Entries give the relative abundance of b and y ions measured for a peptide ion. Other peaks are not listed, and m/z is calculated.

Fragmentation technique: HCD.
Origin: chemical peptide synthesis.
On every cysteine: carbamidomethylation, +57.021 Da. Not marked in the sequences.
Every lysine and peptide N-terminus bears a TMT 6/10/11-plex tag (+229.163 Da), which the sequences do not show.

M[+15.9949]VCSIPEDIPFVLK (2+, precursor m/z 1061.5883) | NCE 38
376.276 <820> y1+ / 377.206 <250> b1+ / 476.274 <90> b2+ / 489.360 <570> y2+ / 588.428 <280> y3+ / 636.305 <90> b3+ /
723.337 <280> b4+ / 735.497 <40> y4+ / 832.549 <1000> y5+ / 836.421 <230> b5+ / 945.633 <290> y6+ / 1060.660 <60> y7+ /
1062.516 <10> b7+ / 1177.543 <80> b8+ / 1189.703 <20> y8+ / 1286.756 <400> y9+ / 1290.627 <40> b9+ / 1399.840 <30> y10+ /
1486.872 <20> y11+ / 1646.902 <10> y12+

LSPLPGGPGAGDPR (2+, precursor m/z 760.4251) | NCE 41
175.119 <300> y1+ / 272.172 <1000> y2+ / 343.254 <210> b1+ / 430.286 <180> b2+ / 527.339 <30> b3+ / 640.423 <110> b4+ /
669.331 <10> y7+ / 726.353 <10> y8+ / 783.374 <10> y9+ / 794.497 <20> b6+ / 851.519 <30> b7+ / 880.427 <60> y10+ /
1090.564 <40> y12+ / 1177.596 <20> y13+ / 1248.679 <10> b12+

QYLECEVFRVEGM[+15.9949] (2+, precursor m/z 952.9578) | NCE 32
166.053 <70> y1+ / 223.075 <90> y2+ / 358.229 <880> b1+ / 451.186 <50> y4+ / 521.292 <480> b2+ / 607.287 <50> y5+ /
634.376 <360> b3+ / 727.869 <450> b9++ / 754.355 <70> y6+ / 763.419 <800> b4+ / 777.403 <160> b10++ / 841.924 <1000> b11++ /
853.424 <110> y7+ / 870.435 <270> b12++ / 923.449 <120> b5+ / 982.466 <70> y8+ / 1052.492 <380> b6+ / 1142.497 <90> y9+ /
1151.560 <260> b7+ / 1271.539 <130> y10+ / 1298.629 <70> b8+ / 1384.624 <70> y11+ / 1547.687 <60> y12+

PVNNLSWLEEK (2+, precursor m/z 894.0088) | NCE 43
327.223 <140> b1+ / 376.276 <930> y1+ / 426.291 <720> b2+ / 505.318 <630> y2+ / 540.334 <660> b3+ / 634.361 <390> y3+ /
654.377 <1000> b4+ / 747.445 <360> y4+ / 767.461 <400> b5+ / 854.493 <480> b6+ / 933.524 <150> y5+ / 1020.556 <180> y6+ /
1040.573 <110> b7+ / 1133.640 <50> y7+ / 1153.657 <50> b8+ / 1247.683 <30> y8+ / 1282.699 <40> b9+ / 1361.726 <30> y9+

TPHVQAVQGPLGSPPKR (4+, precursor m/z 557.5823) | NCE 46
175.119 <140> y1+ / 283.168 <480> b3++ / 315.218 <20> y3++ / 331.218 <1000> b1+ / 332.703 <80> b4++ / 363.745 <50> y4++ /
396.732 <120> b5++ / 428.271 <90> b2+ / 432.250 <40> b6++ / 435.772 <30> y6++ / 492.314 <20> y7++ / 540.840 <30> y8++ /
565.330 <540> b3+ / 629.430 <30> y3+ / 664.398 <80> b4+ / 726.482 <90> y4+ / 792.457 <20> b5+ / 813.514 <20> y5+ /
870.536 <70> y6+ / 983.620 <40> y7+ / 1080.673 <20> y8+ / 1090.621 <10> b8+ / 1137.694 <40> y9+

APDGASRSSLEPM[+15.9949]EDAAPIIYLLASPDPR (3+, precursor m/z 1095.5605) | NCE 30
175.119 <43> y1+ / 272.172 <1000> y2+ / 301.207 <116> b1+ / 513.287 <116> b3+ / 571.283 <29> y5+ / 642.321 <14> y6+ /
650.838 <130> b11++ / 755.405 <29> y7+ / 837.404 <14> b14++ / 868.489 <14> y8+ / 894.917 <130> b15++ / 930.436 <43> b16++ /
965.954 <145> b17++ / 993.006 <14> y18++ / 1014.481 <14> b18++ / 1031.552 <58> y9+ / 1071.023 <29> b19++ / 1127.565 <72> b20++ /
1144.636 <29> y10+ / 1209.096 <72> b21++ / 1265.638 <87> b22++ / 1300.669 <58> b11+ / 1322.181 <58> b23++ / 1322.668 <58> y24++ /
1354.773 <145> y12+ / 1357.699 <58> b24++ / 1358.187 <43> y25++ / 1386.697 <58> y26++ / 1401.215 <29> b25++ / 1425.810 <14> y13+ /
1492.737 <58> y28++ / 1496.847 <58> y14+ / 1507.255 <275> b27++

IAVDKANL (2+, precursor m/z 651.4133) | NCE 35
343.254 <790> b1+ / 414.291 <530> b2+ / 493.326 <270> b5++ / 513.360 <300> b3+ / 528.845 <330> b6++ / 585.866 <610> b7++ /
628.387 <1000> b4+ / 674.440 <780> y4+ / 789.467 <300> y5+ / 888.535 <260> y6+ / 959.572 <720> y7+